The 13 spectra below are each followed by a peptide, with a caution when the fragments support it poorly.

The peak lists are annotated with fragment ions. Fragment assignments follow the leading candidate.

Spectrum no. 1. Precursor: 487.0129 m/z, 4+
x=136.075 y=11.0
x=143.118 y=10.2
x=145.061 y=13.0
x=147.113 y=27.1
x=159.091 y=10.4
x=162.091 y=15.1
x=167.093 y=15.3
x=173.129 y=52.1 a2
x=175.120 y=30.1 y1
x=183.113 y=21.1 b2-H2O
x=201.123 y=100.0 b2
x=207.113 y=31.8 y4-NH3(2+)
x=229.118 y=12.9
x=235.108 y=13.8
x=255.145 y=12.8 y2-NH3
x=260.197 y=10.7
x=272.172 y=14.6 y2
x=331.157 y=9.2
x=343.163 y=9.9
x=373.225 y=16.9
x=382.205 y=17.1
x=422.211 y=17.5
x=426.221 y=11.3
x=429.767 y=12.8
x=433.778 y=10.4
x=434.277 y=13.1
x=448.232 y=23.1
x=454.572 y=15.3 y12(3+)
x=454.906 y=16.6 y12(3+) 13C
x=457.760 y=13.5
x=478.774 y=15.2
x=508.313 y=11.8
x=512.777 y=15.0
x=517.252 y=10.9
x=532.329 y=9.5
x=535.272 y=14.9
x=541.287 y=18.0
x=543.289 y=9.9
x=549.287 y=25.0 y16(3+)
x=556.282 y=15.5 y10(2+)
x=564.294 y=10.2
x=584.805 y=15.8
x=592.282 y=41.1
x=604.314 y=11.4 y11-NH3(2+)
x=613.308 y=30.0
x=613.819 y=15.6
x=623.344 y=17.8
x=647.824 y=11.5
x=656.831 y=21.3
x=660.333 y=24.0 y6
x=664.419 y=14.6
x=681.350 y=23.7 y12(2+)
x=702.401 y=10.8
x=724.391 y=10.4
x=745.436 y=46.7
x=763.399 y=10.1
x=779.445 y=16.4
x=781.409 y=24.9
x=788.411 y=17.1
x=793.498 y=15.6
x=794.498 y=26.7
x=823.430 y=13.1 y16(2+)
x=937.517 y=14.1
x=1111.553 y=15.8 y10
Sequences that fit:
* VTVAGGVHISGLH[+57.0215]TESAPR 35%
Neutral mass: 1944.022 Da

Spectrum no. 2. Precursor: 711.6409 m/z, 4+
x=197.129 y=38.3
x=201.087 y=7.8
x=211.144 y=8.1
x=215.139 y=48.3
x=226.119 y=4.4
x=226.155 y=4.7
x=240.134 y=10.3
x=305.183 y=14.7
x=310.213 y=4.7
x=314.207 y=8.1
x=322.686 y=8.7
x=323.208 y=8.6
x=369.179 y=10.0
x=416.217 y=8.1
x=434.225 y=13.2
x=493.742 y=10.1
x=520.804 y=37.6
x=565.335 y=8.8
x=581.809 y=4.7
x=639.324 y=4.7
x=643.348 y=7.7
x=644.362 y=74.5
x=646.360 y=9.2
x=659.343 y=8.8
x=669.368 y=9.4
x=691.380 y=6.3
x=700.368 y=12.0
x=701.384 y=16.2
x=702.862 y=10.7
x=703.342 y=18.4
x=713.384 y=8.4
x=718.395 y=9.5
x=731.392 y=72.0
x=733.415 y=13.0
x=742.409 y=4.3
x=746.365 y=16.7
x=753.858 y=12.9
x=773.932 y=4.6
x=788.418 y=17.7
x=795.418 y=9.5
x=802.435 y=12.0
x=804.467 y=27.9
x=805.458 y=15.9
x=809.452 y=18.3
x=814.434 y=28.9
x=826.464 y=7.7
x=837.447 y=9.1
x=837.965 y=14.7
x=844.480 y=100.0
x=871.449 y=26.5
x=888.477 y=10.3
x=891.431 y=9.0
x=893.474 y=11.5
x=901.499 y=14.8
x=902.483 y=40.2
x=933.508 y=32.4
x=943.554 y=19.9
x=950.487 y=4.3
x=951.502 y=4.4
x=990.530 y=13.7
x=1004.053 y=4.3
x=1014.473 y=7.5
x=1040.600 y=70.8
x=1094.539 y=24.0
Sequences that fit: unassigned
Neutral mass: 2842.534 Da

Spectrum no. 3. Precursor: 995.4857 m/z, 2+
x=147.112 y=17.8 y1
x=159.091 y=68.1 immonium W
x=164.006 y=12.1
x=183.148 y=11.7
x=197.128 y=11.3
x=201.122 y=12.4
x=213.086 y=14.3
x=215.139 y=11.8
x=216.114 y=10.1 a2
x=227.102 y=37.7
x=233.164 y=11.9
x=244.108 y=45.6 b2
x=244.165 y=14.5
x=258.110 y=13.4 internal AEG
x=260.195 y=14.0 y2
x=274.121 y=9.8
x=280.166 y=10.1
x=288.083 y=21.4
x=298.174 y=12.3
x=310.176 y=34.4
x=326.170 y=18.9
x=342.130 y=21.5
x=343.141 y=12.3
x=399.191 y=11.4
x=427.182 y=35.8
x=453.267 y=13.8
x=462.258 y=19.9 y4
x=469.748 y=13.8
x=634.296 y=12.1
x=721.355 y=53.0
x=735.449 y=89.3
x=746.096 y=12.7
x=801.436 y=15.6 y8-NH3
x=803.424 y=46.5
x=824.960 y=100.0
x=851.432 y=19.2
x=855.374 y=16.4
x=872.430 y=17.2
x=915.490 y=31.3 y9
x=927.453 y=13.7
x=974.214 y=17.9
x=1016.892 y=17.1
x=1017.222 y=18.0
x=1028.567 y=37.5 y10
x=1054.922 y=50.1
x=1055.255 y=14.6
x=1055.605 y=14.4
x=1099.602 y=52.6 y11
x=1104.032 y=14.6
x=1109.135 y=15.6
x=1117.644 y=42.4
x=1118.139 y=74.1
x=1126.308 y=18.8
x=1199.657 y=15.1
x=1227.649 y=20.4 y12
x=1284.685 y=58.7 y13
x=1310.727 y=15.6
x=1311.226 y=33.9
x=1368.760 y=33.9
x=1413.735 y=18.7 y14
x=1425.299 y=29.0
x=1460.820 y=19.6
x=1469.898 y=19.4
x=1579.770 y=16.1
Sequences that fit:
* GWFDAEGQALD[-18.0106]GVSISDLK 75%
* GWFDAEGQALDGVS[-18.0106]ISDLK 5%
Neutral mass: 1988.957 Da

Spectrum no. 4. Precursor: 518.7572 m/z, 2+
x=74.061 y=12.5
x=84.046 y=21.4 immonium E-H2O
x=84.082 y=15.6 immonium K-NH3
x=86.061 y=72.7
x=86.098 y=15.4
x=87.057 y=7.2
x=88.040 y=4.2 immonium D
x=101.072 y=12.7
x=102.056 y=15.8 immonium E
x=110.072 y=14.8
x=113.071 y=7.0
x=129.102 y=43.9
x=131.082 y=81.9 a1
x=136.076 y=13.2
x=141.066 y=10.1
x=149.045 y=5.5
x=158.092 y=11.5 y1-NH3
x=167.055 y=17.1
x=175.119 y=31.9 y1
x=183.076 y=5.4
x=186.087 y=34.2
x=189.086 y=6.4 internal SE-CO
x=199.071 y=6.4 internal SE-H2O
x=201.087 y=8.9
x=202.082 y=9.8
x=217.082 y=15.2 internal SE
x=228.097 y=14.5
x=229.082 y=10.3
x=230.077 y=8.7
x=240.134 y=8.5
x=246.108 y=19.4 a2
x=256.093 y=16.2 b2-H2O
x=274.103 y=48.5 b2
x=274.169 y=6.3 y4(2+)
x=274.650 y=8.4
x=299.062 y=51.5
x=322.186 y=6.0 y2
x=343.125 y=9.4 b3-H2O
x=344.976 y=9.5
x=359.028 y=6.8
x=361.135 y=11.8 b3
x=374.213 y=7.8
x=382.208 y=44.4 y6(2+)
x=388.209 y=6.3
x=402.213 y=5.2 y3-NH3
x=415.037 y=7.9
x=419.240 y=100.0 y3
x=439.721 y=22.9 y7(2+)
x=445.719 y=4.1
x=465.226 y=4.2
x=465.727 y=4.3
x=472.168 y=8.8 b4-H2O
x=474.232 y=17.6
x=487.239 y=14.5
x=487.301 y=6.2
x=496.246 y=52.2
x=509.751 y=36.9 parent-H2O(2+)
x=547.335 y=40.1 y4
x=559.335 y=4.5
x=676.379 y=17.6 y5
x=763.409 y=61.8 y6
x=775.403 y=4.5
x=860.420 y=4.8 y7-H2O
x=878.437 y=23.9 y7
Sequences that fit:
* [+57.0215]-TDSEKPFR 90%
PTMs: carbamidomethylation on the N-terminus
Theoretical neutral mass: 1035.4985 Da
Mass error: +1.3 ppm
Neutral mass: 1035.500 Da
Order taken from the database: none

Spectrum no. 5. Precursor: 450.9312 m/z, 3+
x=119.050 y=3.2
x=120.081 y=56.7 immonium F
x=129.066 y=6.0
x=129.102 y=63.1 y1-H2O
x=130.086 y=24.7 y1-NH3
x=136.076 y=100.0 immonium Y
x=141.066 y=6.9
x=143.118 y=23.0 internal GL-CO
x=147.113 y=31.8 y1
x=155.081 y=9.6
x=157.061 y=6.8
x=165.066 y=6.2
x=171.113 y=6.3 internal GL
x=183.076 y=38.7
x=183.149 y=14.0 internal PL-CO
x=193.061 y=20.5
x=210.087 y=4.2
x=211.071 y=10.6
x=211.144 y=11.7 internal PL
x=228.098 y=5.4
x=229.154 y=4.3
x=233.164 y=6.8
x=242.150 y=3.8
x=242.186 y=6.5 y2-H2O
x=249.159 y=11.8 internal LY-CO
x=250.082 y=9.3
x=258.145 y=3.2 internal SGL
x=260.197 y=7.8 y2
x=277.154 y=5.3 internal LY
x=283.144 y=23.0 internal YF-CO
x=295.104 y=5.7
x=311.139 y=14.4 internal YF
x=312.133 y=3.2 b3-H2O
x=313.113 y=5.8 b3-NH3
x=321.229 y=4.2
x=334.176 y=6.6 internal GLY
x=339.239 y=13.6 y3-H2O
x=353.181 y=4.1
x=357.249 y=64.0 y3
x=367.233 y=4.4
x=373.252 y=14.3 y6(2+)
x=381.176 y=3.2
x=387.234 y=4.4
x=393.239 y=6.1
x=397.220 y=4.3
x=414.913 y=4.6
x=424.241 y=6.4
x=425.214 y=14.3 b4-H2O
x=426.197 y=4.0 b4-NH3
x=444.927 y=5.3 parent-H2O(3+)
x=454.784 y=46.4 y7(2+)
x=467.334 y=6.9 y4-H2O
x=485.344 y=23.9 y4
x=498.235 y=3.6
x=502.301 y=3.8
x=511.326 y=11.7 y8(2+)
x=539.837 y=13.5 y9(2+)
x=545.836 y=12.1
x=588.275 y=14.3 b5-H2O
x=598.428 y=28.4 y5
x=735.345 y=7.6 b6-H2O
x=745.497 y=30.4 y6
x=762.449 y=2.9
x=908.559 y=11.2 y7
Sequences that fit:
* [+57.0215]-QSGLYFIKPLK 45%
Neutral mass: 1349.772 Da

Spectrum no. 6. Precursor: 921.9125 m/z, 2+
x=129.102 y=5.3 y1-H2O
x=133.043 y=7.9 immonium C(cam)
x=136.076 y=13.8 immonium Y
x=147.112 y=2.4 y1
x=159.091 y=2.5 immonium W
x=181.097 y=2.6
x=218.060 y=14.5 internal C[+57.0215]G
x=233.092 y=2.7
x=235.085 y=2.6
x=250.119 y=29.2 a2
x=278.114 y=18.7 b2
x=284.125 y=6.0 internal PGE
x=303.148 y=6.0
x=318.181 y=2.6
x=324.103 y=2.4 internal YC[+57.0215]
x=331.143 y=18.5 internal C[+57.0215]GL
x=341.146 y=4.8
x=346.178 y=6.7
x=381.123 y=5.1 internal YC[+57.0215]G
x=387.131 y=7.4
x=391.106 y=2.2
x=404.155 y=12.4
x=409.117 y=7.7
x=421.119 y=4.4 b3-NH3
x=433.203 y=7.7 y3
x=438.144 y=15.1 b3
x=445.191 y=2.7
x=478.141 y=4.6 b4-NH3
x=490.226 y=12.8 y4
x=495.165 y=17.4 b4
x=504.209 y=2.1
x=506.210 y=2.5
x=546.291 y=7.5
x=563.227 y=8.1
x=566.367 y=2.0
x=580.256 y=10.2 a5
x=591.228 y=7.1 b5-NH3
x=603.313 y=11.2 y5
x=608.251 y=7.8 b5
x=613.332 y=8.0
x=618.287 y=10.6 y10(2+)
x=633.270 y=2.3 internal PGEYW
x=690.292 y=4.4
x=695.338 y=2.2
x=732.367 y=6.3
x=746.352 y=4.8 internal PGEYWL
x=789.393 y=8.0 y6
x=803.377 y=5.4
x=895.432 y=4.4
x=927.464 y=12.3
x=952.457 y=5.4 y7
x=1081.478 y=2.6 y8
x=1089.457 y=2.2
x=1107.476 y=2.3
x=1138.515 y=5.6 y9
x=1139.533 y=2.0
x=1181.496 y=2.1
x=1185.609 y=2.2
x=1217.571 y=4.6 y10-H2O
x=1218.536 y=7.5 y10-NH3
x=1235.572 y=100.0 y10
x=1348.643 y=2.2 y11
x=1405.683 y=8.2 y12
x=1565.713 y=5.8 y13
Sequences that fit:
* NYC[+57.0215]GLPGEYWLGND[+57.0215]K 65%
* NYC[+57.0215]GLPGE[+57.0215]YWLGNDK 5%
Neutral mass: 1841.810 Da

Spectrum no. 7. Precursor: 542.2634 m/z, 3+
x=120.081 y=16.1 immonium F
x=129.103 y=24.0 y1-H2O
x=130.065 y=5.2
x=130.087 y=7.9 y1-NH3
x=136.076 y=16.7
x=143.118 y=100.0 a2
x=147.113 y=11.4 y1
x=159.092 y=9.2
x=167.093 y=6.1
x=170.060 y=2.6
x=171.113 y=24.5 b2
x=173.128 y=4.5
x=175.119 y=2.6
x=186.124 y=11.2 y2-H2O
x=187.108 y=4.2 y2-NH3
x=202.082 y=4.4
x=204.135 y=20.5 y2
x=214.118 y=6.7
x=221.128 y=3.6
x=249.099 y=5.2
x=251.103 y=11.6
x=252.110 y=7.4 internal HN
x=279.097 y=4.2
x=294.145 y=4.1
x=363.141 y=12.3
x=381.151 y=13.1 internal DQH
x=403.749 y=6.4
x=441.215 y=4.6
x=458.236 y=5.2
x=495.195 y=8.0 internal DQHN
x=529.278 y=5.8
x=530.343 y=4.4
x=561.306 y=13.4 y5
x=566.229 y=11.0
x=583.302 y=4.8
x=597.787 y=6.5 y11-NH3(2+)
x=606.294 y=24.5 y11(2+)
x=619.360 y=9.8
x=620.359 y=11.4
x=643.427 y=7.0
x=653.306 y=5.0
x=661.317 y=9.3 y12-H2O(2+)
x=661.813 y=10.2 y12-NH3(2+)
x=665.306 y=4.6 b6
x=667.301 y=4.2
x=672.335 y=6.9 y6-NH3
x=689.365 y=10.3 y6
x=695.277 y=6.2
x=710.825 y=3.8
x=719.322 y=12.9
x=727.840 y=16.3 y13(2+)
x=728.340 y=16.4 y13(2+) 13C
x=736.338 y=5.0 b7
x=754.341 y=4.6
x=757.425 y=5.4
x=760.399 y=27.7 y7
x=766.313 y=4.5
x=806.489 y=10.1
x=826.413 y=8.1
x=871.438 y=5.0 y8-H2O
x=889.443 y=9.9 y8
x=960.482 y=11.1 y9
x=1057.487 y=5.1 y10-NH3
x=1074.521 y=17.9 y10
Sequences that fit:
* AVDQHNAEAQD[-18.0106]IFGK 85%
PTMs: dehydration on D11
Theoretical neutral mass: 1623.7641 Da
Mass error: +2.6 ppm
Neutral mass: 1623.768 Da
Order taken from the database: A1-V2, D3-Q4, D11-F13

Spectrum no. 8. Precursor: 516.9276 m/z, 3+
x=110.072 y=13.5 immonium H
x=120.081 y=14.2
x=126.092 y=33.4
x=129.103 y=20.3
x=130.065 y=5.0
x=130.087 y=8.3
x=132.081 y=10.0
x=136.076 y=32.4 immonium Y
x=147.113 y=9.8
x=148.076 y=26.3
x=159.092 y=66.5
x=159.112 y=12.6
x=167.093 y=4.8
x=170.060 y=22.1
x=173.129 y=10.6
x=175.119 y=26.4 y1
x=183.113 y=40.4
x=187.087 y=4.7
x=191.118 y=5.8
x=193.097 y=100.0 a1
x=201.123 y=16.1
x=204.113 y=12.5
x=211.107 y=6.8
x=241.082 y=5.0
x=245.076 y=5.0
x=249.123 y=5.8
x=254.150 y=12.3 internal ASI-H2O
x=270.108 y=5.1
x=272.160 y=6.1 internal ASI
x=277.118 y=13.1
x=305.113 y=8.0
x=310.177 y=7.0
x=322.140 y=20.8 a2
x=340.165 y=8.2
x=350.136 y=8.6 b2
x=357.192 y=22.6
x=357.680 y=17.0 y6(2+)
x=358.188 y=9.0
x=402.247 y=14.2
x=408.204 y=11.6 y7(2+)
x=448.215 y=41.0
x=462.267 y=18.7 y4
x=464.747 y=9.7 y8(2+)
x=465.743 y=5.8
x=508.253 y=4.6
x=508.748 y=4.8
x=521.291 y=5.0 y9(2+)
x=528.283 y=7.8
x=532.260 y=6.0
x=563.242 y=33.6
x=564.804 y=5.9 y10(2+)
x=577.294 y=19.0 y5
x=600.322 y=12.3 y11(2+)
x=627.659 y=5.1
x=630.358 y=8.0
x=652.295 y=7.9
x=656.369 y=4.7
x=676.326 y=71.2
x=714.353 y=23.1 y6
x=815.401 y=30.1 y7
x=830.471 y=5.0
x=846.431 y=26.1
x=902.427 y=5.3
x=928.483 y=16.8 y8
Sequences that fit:
* [+57.0215]-YEASILTHDSSIR 35%
* YE[+57.0215]ASILTHDSSIR 35%
Neutral mass: 1547.761 Da

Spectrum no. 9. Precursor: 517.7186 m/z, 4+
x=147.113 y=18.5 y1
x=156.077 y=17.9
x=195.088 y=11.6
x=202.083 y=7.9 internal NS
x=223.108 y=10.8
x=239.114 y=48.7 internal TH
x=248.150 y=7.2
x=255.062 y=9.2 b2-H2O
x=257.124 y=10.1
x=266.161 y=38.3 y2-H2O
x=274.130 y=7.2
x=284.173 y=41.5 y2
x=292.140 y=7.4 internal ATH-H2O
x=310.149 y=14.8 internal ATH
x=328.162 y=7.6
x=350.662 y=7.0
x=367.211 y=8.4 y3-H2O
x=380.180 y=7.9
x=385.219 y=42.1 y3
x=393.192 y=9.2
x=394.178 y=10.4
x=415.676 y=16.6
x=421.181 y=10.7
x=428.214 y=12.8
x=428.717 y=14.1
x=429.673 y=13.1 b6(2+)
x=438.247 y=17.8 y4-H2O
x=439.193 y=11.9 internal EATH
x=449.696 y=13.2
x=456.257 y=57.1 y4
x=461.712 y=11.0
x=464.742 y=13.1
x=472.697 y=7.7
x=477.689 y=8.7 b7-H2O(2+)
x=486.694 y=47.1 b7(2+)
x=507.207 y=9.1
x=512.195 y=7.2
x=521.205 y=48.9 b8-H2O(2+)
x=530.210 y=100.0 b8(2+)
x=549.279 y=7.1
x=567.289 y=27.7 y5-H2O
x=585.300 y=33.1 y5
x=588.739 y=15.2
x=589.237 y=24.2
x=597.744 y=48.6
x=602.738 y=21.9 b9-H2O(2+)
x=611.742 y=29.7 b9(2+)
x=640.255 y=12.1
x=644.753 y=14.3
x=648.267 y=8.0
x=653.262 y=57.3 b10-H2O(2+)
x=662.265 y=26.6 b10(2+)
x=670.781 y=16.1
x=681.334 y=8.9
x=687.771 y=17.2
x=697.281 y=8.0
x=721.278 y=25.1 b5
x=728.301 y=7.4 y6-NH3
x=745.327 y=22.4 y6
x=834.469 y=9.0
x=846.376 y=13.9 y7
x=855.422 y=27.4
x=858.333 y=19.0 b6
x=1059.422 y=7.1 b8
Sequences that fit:
* [+27.9949]-DEYERHNSYTC[+57.0215]EATHK 90%
PTMs: formylation on the N-terminus and carbamidomethylation on C11
Theoretical neutral mass: 2066.8388 Da
Mass error: +3.1 ppm
Neutral mass: 2066.845 Da
Order taken from the database: D1-R5

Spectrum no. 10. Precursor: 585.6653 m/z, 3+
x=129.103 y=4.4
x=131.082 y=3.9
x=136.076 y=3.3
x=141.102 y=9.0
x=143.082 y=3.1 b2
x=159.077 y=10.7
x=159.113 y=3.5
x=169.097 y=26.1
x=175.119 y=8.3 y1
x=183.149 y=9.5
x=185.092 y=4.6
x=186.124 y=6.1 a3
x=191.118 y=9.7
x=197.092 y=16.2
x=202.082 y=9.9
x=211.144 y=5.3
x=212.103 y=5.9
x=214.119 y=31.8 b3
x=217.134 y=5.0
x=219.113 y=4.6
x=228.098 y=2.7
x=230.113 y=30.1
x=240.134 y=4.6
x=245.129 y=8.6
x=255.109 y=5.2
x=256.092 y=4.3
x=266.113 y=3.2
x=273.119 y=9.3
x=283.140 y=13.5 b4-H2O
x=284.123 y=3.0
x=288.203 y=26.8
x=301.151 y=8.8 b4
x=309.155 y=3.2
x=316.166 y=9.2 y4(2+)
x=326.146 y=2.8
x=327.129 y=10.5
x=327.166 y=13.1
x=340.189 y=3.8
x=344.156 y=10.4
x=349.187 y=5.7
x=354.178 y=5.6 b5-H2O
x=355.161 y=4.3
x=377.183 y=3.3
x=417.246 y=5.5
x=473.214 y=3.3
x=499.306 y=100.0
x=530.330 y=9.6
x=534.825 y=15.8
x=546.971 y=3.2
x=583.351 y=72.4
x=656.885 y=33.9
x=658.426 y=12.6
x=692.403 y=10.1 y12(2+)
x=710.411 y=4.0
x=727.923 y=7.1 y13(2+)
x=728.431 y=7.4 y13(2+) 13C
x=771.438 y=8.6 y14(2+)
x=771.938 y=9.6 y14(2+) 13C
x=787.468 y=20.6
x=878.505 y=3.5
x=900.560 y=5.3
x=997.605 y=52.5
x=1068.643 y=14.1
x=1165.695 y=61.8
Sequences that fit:
* AAASAVSVLLVAAE[+57.0215]RNR 35%
Neutral mass: 1753.974 Da

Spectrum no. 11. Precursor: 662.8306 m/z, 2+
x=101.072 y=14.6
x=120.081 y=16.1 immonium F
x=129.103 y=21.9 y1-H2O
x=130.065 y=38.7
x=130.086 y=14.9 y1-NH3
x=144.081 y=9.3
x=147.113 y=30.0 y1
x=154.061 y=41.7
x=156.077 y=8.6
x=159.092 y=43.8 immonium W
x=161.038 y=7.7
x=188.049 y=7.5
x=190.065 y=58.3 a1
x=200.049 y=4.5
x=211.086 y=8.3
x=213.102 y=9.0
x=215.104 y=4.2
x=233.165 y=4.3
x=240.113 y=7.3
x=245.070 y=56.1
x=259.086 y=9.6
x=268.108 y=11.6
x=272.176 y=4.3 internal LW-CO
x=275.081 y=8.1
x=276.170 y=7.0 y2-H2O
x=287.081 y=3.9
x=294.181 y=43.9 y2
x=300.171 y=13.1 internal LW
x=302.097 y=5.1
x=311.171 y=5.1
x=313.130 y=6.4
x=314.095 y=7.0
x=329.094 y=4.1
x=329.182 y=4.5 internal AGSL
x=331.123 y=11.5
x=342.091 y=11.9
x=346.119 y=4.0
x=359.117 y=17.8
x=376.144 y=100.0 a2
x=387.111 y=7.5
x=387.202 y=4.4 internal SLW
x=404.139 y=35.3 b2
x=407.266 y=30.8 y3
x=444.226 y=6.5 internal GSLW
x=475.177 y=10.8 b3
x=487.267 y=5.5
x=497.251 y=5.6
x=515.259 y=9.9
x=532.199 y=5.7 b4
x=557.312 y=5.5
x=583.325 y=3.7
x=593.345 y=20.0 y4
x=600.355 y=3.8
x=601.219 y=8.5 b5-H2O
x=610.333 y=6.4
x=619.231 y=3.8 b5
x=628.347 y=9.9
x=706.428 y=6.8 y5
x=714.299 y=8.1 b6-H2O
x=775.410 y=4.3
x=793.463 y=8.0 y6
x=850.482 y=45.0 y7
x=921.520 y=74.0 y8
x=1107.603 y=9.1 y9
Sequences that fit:
* [+57.0215]-C[+57.0215]WAGSLWLFK 70%
Neutral mass: 1323.647 Da

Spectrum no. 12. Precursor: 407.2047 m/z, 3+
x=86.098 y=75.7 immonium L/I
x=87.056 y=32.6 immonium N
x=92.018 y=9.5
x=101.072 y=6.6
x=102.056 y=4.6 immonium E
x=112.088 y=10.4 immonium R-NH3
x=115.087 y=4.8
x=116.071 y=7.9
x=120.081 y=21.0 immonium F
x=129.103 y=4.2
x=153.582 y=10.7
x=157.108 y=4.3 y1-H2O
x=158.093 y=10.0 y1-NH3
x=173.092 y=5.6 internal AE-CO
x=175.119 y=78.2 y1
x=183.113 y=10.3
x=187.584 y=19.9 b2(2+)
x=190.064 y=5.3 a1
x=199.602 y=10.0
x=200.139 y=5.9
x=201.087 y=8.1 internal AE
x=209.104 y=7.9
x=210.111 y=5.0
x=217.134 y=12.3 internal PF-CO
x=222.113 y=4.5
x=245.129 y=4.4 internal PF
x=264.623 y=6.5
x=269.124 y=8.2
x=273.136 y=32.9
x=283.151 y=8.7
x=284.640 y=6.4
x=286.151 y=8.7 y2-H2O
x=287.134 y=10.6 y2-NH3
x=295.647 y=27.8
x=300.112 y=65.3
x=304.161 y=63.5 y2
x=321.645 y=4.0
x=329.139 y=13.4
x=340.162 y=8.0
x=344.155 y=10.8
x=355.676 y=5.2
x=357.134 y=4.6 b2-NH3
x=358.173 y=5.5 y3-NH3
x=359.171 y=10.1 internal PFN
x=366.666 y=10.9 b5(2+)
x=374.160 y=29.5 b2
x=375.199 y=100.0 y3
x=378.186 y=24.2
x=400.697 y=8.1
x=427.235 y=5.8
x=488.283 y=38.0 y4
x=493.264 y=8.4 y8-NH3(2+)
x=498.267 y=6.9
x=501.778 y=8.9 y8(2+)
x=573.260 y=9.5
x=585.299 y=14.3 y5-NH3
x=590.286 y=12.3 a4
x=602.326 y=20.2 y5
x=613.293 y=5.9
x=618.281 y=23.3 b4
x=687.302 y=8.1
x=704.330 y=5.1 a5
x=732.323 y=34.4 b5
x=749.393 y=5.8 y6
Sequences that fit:
* [+57.0215]-C[+57.0215]RPFNLAER 90%
PTMs: carbamidomethylation on the N-terminus and carbamidomethylation on C1
Theoretical neutral mass: 1218.5928 Da
Mass error: -0.4 ppm
Neutral mass: 1218.592 Da
Order taken from the database: none

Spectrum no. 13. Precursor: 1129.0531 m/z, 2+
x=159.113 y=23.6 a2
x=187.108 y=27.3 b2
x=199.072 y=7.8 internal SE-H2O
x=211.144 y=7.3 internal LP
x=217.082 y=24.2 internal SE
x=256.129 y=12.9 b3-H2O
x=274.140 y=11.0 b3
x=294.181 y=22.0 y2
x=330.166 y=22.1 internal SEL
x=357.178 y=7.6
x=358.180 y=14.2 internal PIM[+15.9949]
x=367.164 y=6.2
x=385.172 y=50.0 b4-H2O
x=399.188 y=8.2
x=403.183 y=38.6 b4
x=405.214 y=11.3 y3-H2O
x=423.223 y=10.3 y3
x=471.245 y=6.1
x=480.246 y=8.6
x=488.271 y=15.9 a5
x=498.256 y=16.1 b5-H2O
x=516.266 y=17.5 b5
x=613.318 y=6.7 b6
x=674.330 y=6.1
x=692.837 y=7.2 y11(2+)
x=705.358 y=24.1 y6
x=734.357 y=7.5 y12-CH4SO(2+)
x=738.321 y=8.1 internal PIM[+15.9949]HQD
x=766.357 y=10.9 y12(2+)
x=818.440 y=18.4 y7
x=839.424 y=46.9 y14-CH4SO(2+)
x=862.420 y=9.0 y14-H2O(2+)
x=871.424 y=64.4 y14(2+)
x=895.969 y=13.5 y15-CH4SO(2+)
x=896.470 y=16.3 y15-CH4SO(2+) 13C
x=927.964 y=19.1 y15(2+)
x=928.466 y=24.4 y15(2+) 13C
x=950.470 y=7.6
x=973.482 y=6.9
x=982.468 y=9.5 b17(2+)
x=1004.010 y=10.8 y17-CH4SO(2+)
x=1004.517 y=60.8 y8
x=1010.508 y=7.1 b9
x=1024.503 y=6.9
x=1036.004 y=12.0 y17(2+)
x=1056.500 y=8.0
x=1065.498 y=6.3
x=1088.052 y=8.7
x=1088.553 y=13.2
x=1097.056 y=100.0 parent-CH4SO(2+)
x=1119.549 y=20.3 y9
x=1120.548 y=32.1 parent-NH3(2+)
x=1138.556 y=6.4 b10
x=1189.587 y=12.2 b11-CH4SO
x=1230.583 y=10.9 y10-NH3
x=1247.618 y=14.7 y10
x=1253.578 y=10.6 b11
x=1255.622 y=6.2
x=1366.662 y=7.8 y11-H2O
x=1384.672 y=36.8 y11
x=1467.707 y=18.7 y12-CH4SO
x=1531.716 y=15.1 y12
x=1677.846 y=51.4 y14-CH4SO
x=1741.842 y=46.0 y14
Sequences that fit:
* SVSELPIM[+15.9949]HQDWLN[-17.0265]GKEFK 70%
Neutral mass: 2256.092 Da

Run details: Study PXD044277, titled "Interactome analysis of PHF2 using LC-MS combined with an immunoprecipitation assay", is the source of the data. The sample under study is from Homo sapiens. HepG2 cells transfected with Flag/SBP-PHF2; anti-Flag or streptavidin affinity pull-down; SDS-PAGE, in-gel reduction, alkylation and trypsin digestion; nanoLC (Easy nLC-1000) Q Exactive, data-dependent top-20 MS/MS, 70 min gradient. Sample details: strain: HepG2; material: cells; genotype: overexpression of Flag/SBP-tagged PHF2; extract: anti-Flag affinity pull-down; treatment: bait: Flag/SBP-PHF2. Protease: trypsin. Which instrument and fragmentation? Q Exactive and HCD.